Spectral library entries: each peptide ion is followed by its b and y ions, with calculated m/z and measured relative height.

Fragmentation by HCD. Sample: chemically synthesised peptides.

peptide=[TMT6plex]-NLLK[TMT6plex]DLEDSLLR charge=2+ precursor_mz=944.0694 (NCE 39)
(175.119, 480) = y1
(288.203, 40) = y2
(344.213, 240) = b1
(401.287, 40) = y3
(457.297, 200) = b2
(488.319, 999) = y4
(570.381, 120) = b3
(603.346, 160) = y5
(642.900, 40) = b7^2
(700.414, 320) = b8^2
(743.930, 160) = b9^2
(772.466, 40) = y11^2
(800.472, 80) = b10^2
(845.473, 440) = y7
(857.014, 120) = b11^2
(927.639, 40) = b4
(960.500, 80) = y8
(1042.666, 280) = b5
(1317.758, 40) = y9
(1399.820, 120) = b8

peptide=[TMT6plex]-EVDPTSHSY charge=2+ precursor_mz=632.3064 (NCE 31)
(182.081, 10) = y1
(269.113, 40) = y2
(359.213, 50) = b1
(406.172, 140) = y3
(458.281, 50) = b2
(493.204, 50) = y4
(498.253, 170) = b7^2
(541.769, 310) = b8^2
(573.308, 999) = b3
(594.252, 10) = y5
(670.361, 30) = b4
(691.305, 210) = y6
(771.409, 190) = b5
(858.441, 559) = b6
(995.500, 20) = b7

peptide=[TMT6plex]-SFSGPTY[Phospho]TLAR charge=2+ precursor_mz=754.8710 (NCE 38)
(175.119, 999) = y1
(246.156, 300) = y2
(317.202, 569) = b1
(359.240, 100) = y3
(451.213, 20) = y7^2
(460.288, 90) = y4
(464.271, 360) = b2
(551.303, 340) = b3
(608.324, 340) = b4
(703.317, 40) = y5
(705.377, 30) = b5
(804.365, 20) = y6
(806.425, 210) = b6
(901.418, 140) = y7
(958.439, 210) = y8
(1045.471, 200) = y9
(1049.454, 80) = b7
(1150.502, 100) = b8
(1192.540, 140) = y10
(1263.586, 60) = b9
(1334.623, 160) = b10

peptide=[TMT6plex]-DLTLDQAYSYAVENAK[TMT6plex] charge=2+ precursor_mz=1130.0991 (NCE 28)
(345.197, 290) = b1
(376.276, 280) = y1
(447.313, 170) = y2
(458.281, 230) = b2
(559.329, 240) = b3
(561.356, 310) = y3
(672.413, 270) = b4
(690.398, 330) = y4
(787.440, 999) = b5
(789.467, 200) = y5
(860.504, 230) = y6
(915.498, 330) = b6
(986.536, 330) = b7
(1023.567, 190) = y7
(1110.599, 380) = y8
(1149.599, 250) = b8
(1236.631, 130) = b9
(1273.663, 330) = y9
(1344.700, 190) = y10
(1399.694, 110) = b10
(1470.731, 160) = b11
(1472.758, 440) = y11
(1569.800, 130) = b12
(1587.785, 110) = y12
(1698.842, 50) = b13
(1700.869, 70) = y13

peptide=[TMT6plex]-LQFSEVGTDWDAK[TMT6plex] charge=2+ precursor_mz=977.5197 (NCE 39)
(343.254, 569) = b1
(376.276, 400) = y1
(447.313, 999) = y2
(471.313, 589) = b2
(562.340, 140) = y3
(618.381, 240) = b3
(705.413, 150) = b4
(748.419, 370) = y4
(834.456, 480) = b5
(863.446, 60) = y5
(933.524, 190) = b6
(990.546, 90) = b7
(1021.515, 230) = y7
(1120.584, 80) = y8
(1206.620, 190) = b9
(1336.658, 100) = y10
(1392.700, 50) = b10
(1483.727, 70) = y11
(1507.727, 130) = b11

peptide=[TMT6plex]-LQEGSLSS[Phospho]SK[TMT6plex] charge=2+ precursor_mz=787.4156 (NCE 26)
(343.254, 729) = b1
(376.276, 500) = y1
(463.308, 999) = y2
(471.313, 470) = b2
(600.355, 579) = b3
(630.306, 70) = y3
(657.377, 210) = b4
(744.409, 360) = b5
(857.493, 330) = b6
(944.525, 160) = b7

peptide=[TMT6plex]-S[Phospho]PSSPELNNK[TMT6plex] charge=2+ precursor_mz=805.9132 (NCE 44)
(376.276, 999) = y1
(397.169, 939) = b1
(490.319, 939) = y2
(604.362, 969) = y3
(717.446, 609) = y4
(846.488, 130) = y5
(943.541, 779) = y6
(1030.573, 130) = y7
(1117.605, 150) = y8
(1214.658, 220) = y9